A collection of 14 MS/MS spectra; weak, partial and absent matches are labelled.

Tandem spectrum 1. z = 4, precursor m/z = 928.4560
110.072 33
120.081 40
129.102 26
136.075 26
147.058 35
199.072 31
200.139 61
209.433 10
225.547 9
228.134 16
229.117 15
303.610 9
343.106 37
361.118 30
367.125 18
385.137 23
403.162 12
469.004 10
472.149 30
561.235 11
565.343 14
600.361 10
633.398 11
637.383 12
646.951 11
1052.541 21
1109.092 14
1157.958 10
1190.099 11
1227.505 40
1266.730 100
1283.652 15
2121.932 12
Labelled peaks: 565.343 y5, 1266.730 y12, 361.118 b3, 129.102 y1-H2O, 343.106 b3-H2O, 472.149 b4-H2O, 403.162 int. C[+71.0371]EV, 110.072 immonium H, 136.075 immonium Y
Ranking:
1. EGC[+71.0371]EVVETDLGEYILQIDDHDPPSHIVAPALHK | tentative, 60%

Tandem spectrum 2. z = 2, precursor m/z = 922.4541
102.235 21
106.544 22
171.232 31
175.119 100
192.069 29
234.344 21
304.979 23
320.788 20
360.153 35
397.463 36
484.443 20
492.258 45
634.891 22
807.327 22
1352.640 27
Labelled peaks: 175.119 y1, 492.258 y4, 1352.640 b12, 360.153 b3-H2O
Ranking:
1. FTEVGYVGRDVESMVR | tentative, 60%

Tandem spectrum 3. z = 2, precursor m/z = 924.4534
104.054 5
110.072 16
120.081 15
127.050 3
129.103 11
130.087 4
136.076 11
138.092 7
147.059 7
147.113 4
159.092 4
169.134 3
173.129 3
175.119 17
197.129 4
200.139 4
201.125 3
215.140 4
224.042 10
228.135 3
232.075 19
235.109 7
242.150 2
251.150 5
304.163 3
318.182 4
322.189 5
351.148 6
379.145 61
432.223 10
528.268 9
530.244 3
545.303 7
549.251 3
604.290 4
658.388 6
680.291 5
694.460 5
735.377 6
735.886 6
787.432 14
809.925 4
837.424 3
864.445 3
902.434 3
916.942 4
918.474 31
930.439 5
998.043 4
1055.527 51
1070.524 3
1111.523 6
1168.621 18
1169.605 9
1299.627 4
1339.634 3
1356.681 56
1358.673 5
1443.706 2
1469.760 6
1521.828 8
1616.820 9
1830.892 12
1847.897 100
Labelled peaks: 175.119 y1, 304.163 y2, 432.223 y3, 545.303 y4, 658.388 y5, 787.432 y6, 918.474 y7, 1055.527 y8, 528.268 y8^2, 1168.621 y9, 1356.681 y11, 1469.760 y12, 735.377 y12^2, 1616.820 y13, 837.424 y14^2, 232.075 b2, 379.145 b3, 549.251 b5, 680.291 b6, 930.439 b8, 1339.634 y11-NH3, 147.059 a1, 351.148 a3, 902.434 a8, 1847.897 parent, 242.150 int. IQ, 251.150 int. LH, 318.182 int. GFL, 104.054 immonium M, 110.072 immonium H, 120.081 immonium F
Ranking:
1. C[+71.0371]GFLGMLHMEIIQER | fairly confident, 90%

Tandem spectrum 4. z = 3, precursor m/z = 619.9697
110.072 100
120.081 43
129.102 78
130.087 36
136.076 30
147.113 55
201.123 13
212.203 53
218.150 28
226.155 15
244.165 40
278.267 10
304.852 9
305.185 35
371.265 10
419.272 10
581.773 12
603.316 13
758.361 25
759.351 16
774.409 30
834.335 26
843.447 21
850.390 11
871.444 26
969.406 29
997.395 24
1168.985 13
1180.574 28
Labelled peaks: 147.113 y1, 218.150 y2, 850.390 y7, 201.123 b3^2, 758.361 b6, 871.444 b7, 129.102 y1-H2O, 130.087 y1-NH3, 843.447 a7, 110.072 immonium H
Ranking:
1. LMRENNLHTVC[+71.0371]EEAK | fairly confident, 90%

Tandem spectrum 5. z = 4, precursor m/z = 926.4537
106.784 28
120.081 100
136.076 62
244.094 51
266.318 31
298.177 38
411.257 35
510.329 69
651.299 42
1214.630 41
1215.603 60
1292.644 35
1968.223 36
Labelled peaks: 651.299 y5, 298.177 b3, 411.257 b4, 510.329 b5, 1214.630 b12, 244.094 int. NE, 120.081 immonium F, 136.076 immonium Y
Ranking:
1. SPLLVGLGDTFNVVASDAMAM[Oxidation]LQVTNEYVELM[Oxidation]DK | doubtful, 30%
2. SPLLVGLGDTFNVVASDAM[Oxidation]AMLQVTNEYVELM[Oxidation]DK | doubtful, 30%
The peaks do not settle the modification site.

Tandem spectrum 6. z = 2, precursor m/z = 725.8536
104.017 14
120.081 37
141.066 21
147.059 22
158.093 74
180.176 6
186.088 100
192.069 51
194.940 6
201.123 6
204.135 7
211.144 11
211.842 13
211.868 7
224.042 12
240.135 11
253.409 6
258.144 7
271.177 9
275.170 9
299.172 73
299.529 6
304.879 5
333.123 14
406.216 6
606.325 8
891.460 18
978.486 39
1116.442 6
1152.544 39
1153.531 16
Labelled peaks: 275.170 y2, 406.216 y3, 606.325 y5, 891.460 y8, 978.486 y9, 1152.544 y10, 186.088 b2, 299.172 b3, 258.144 y2-NH3, 158.093 a2, 271.177 a3, 201.123 int. SL, 333.123 int. C[+71.0371]SA
Ranking:
1. NAIC[+71.0371]SAVDSLMQK | fairly confident, 90%

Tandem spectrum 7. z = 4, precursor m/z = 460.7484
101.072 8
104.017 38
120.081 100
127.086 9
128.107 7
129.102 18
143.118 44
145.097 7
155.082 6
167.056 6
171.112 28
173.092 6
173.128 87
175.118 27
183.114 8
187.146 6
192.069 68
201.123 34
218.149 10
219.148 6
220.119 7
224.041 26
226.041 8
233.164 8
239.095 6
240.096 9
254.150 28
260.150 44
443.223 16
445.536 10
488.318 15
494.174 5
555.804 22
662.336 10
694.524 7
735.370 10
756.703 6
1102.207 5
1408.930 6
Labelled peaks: 175.118 y1, 488.318 y4, 555.804 y9^2, 735.370 y12^2, 171.112 b2, 254.150 b3-H2O, 143.118 a2, 120.081 immonium F
Ranking:
1. VATVFPDARHEEISIR | fairly confident, 90%
Calculated mass: 1838.9639 Da
Explained intensity: 35%
Bonds covered: 5 of 15

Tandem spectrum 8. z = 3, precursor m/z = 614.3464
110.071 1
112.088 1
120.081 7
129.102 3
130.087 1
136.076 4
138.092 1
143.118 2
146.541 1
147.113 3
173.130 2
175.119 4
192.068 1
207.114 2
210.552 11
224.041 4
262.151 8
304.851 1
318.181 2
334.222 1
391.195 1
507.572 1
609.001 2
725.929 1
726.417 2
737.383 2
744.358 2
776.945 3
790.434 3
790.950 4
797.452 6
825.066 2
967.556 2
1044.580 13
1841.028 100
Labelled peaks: 175.119 y1, 262.151 y2, 391.195 y3, 1044.580 y9, 797.452 b7, 967.556 b9, 725.929 b13^2, 790.434 b14^2, 744.358 y6-NH3, 120.081 b2-NH3^2, 1841.028 parent, 112.088 immonium R-NH3
Ranking:
1. RVIAIEDGIIVRDESR | fairly confident, 90%
Calculated mass: 1840.0167 Da
Explained intensity: 73%
Bonds covered: 5 of 15

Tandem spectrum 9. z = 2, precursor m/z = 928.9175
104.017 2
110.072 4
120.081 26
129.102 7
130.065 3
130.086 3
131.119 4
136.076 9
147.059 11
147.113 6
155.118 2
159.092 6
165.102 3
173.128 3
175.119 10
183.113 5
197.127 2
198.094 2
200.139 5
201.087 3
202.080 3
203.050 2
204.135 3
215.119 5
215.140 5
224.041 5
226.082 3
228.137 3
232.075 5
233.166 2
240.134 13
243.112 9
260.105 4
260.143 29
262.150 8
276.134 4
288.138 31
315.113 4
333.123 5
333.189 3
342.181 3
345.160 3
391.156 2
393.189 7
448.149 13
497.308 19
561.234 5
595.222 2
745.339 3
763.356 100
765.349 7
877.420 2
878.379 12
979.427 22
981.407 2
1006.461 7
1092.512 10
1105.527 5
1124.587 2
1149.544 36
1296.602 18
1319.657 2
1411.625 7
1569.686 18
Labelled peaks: 175.119 y1, 262.150 y2, 393.189 y3, 763.356 y6, 878.379 y7, 979.427 y8, 1092.512 y9, 1149.544 y10, 1296.602 y11, 1411.625 y12, 1569.686 y14, 288.138 b2, 345.160 b3, 561.234 b5, 745.339 y6-H2O, 260.143 a2, 197.127 int. LT-H2O, 215.140 int. LT, 232.075 int. C[+71.0371]G, 315.113 int. C[+71.0371]GT-H2O, 333.123 int. C[+71.0371]GT, 448.149 int. C[+71.0371]GTD, 120.081 immonium F, 159.092 immonium W
Ranking:
1. IC[+71.0371]GTDFGLTDPSWMSR | fairly confident, 90%

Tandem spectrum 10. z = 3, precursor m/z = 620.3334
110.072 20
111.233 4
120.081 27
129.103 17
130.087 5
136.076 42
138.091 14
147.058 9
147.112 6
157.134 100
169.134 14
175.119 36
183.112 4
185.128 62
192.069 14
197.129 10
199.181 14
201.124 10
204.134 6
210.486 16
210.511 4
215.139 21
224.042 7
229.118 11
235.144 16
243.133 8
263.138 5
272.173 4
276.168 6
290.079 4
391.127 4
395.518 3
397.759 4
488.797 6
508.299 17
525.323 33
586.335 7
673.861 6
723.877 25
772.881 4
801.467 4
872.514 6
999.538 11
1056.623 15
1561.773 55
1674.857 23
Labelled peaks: 175.119 y1, 525.323 y4, 801.467 y6, 872.514 y7, 1056.623 y9, 586.335 y10^2, 723.877 y12^2, 1561.773 y13, 1674.857 y14, 185.128 b2, 508.299 y4-NH3, 772.881 y13-NH3^2, 157.134 a2, 201.124 int. ID-CO, 229.118 int. ID, 290.079 int. C[+71.0371]D, 391.127 int. DTC[+71.0371], 136.076 immonium Y
Ranking:
1. ALIDTC[+71.0371]DLAAYIPPRR | fairly confident, 90%

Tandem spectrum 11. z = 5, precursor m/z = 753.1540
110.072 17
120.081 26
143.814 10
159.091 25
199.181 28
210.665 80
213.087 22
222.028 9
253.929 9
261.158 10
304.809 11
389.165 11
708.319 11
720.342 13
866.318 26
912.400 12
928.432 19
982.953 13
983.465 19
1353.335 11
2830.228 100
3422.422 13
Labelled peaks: 928.432 y7, 982.953 y15^2, 2830.228 y23, 199.181 a2, 213.087 int. PD, 261.158 int. LF, 389.165 int. AWM, 110.072 immonium H, 120.081 immonium F, 159.091 immonium W
Ranking:
1. ILFAWMAVPDQDEGSHPTIDC[+71.0371]HWIHC[+71.0371]MTLPR | tentative, 60%

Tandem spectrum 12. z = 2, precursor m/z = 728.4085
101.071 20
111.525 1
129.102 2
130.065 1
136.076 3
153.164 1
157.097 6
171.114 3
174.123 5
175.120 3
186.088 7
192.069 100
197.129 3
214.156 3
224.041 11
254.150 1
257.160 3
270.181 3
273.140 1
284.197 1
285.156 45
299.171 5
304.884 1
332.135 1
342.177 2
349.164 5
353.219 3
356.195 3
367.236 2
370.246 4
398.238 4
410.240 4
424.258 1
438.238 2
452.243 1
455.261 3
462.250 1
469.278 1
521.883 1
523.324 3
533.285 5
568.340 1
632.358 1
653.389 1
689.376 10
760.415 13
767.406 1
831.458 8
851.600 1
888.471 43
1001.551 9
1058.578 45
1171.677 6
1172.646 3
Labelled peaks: 175.120 y1, 349.164 y2, 462.250 y3, 533.285 y4, 632.358 y5, 689.376 y6, 760.415 y7, 831.458 y8, 888.471 y9, 1001.551 y10, 1058.578 y11, 1171.677 y12, 157.097 b2, 285.156 b3, 398.238 b4, 455.261 b5, 568.340 b6, 332.135 y2-NH3, 438.238 b5-NH3, 129.102 a2, 257.160 a3, 370.246 a4, 171.114 int. IG, 186.088 int. GQ, 284.197 int. IGL, 299.171 int. GQI, 356.195 int. GQIG, 101.071 immonium Q
Ranking:
1. VGQIGLGAAGVAIC[+71.0371]R | fairly confident, 90%

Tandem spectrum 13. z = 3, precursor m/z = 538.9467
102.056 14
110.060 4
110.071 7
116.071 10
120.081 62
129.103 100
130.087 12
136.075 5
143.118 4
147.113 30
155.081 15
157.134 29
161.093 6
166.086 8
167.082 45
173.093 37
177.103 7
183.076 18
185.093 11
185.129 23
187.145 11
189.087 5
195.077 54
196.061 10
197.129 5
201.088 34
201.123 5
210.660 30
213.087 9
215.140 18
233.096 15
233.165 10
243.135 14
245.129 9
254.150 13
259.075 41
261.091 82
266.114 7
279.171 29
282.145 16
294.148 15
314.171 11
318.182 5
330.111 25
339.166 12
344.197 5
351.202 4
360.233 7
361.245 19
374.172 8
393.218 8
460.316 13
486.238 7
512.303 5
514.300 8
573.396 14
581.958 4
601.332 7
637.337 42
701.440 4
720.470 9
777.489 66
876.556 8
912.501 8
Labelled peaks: 147.113 y1, 294.148 y2, 393.218 y3, 637.337 y5, 912.501 y7, 129.103 y1-H2O, 130.087 y1-NH3, 701.440 y6-CH4SO, 213.087 b2-CH4SO, 259.075 b2-H2O, 330.111 b3-H2O, 102.056 a1, 314.171 int. ALE, 344.197 int. PFV, 120.081 immonium F
Ranking:
1. EM[Oxidation]ALELFKPFVM[Oxidation]K | fairly confident, 90%
Calculated mass: 1613.8197 Da
Explained intensity: 33%
Bonds covered: 5 of 12

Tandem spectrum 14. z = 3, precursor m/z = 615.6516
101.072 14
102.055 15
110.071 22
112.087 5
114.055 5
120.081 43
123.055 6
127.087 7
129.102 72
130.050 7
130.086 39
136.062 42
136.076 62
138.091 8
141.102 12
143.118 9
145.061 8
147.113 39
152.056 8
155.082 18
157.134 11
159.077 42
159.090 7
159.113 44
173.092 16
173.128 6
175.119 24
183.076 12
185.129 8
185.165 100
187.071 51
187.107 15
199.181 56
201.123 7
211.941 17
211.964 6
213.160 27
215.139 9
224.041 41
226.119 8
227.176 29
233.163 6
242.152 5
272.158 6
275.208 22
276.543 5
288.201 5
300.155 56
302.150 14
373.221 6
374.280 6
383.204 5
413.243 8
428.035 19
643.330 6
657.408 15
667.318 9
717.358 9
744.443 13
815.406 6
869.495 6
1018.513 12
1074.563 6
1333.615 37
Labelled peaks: 147.113 y1, 275.208 y2, 374.280 y3, 657.408 y5, 744.443 y6, 1074.563 y9, 1333.615 y12, 667.318 y12^2, 187.071 b2, 300.155 b3, 413.243 b4, 129.102 y1-H2O, 130.086 y1-NH3, 159.077 a2, 272.158 a3, 101.072 immonium Q, 159.090 immonium W
Ranking:
1. DAIIVSGDSDQSPWVKK | confident, 99%
Calculated mass: 1843.9316 Da
Explained intensity: 35%
Bonds covered: 10 of 16

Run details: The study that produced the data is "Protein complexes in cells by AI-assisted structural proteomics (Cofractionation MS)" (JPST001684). The sample derives from Bacillus subtilis subsp. subtilis str. 168. The study maps protein–protein interactions in Bacillus subtilis by combining in-cell crosslinking MS, co-fractionation MS and AlphaFold-Multimer structure prediction. In this co-fractionation dataset, lysates of cells crosslinked in vivo with DSSO and of untreated cells (three replicates each) were separated by size exclusion chromatography and fractions analysed by label-free LC-MS/MS to compare co-elution profiles. Protease used: trypsin. Data were collected on Q Exactive.